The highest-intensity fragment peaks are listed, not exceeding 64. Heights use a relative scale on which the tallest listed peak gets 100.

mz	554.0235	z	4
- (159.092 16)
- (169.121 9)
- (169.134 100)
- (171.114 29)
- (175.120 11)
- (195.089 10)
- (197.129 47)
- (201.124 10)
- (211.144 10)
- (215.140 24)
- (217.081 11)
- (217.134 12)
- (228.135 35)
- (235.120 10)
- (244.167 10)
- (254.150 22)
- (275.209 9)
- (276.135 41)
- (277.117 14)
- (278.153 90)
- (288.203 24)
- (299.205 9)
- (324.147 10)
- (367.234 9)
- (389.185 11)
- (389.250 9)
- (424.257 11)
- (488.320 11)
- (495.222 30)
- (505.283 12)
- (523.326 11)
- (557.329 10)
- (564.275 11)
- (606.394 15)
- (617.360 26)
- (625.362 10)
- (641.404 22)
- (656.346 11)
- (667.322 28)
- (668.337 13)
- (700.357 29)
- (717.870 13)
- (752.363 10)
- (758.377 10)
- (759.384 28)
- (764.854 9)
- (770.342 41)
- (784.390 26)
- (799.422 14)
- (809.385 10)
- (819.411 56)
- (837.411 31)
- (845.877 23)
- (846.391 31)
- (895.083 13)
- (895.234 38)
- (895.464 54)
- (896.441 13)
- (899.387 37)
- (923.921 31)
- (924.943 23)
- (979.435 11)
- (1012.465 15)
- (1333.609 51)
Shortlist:
1. PVGIGVYGHPSHLESEFEMK, secure, 99%
Modifications: none | Molecular formula: C100H149N25O30S | From protein: UPF0669 protein C6orf120 (C6orf120, Q7Z4R8) | Position in protein: 113-132 | Species: Homo sapiens | Neutral mass: 2212.065 Da
Peak assignments: 169.134 is a2, 197.129 is b2, 228.135 is int GIG, 254.150 is b3, 278.153 is y2, 367.234 is b4, 389.185 is y3-H2O, 424.257 is b5, 523.326 is b6, 564.275 is int PSHLE, 770.342 is y6, 845.877 is y14^2, 899.387 is y7, 923.921 is y16^2, 1012.465 is y8, 1333.609 is y11

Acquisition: The sample material stems from Homo sapiens. Conditions of this sample: material: cells; genotype: EGFR S1039A; treatment: EGF; extract: EGFR immunoprecipitate; method: AP-MS, Q Exactive. Proteins were subjected to digestion with trypsin. The fragments were produced by HCD.